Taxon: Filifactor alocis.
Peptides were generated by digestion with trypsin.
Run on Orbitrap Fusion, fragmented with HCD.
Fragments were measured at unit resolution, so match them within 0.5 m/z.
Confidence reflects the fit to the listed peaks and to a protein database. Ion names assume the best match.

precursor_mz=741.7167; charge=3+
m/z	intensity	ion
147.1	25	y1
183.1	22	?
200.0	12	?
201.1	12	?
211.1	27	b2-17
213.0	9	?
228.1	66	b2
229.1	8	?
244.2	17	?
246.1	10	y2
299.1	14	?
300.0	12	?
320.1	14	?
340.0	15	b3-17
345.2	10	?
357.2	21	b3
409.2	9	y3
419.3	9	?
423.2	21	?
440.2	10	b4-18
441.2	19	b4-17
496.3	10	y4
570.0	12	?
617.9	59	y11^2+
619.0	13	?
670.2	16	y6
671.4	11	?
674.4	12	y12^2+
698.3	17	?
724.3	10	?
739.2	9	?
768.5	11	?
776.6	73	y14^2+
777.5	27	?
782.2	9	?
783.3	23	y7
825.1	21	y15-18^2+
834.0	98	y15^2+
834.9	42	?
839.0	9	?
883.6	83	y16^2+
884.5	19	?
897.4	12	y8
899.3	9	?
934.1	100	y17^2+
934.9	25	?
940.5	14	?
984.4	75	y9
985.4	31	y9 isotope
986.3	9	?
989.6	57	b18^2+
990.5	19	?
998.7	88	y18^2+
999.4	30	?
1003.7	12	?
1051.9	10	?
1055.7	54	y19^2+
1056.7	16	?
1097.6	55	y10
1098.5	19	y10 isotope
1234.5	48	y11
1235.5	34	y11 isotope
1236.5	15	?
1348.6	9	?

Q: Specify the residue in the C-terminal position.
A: K, lysine.

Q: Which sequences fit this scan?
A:
1) LNETVDGFIHISNLSSSYVK	0.99

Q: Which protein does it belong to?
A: S1 RNA binding domain protein (HMPREF0389_01731, E8RKC9), residues 293 to 312.

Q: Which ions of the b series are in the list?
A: b2, b3 and b18.